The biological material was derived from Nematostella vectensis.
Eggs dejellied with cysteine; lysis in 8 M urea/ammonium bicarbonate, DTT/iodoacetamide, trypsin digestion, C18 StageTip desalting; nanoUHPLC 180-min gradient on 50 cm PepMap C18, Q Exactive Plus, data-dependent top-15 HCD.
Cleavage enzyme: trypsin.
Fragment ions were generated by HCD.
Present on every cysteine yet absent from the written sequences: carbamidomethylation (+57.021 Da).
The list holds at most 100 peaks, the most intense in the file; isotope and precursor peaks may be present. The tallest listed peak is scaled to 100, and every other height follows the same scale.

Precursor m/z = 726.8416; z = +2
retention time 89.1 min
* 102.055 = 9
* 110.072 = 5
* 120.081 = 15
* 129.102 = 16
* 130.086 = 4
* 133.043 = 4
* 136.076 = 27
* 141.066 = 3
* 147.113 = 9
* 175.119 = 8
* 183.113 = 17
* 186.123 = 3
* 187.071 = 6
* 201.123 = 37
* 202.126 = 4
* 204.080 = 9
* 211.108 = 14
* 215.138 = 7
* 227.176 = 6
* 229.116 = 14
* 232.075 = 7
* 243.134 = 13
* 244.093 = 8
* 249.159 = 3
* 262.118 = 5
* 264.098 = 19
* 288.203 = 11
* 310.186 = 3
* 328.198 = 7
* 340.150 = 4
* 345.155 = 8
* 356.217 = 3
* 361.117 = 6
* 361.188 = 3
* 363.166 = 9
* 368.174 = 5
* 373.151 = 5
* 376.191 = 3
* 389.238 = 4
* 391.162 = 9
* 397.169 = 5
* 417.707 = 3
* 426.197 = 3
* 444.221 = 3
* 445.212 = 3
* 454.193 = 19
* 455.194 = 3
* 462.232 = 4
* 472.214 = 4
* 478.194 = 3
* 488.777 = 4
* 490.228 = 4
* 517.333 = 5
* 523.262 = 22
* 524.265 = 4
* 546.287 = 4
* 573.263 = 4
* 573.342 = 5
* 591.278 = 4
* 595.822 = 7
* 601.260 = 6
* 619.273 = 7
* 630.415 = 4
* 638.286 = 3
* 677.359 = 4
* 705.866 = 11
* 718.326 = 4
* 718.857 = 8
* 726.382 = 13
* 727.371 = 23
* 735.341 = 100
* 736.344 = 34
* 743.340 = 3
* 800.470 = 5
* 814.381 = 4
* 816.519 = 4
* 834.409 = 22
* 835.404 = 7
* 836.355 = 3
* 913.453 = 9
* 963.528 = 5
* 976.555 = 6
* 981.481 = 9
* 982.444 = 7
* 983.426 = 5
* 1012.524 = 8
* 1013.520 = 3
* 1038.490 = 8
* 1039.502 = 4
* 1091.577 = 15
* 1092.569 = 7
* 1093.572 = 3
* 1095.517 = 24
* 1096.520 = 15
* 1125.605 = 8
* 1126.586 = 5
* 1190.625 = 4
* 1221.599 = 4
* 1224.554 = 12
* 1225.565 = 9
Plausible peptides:
1. CAEEYNLGLDIR - probable
Modified residues: only the fixed ones | Formula: C61H97N17O22S | Mass error: -1.9 ppm | Matched intensity: 12% | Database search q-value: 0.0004 | From protein: Glutamate dehydrogenase (NEMVEDRAFT_v1g243194, A7S6F3) | Residues: 506-517 | Taxon: Nematostella vectensis | Neutral mass: 1451.669 Da
Ions assigned:
Imm-Y: 136.076
y(2): 288.203
a(2): 204.080
Imm-E: 102.055
y(1): 175.119
b(2): 232.075
b(3): 361.117
y(8): 963.528
y(5): 573.342
y(7): 800.470
p-NH3^2: 718.326
y(10): 1221.599
a(1): 133.043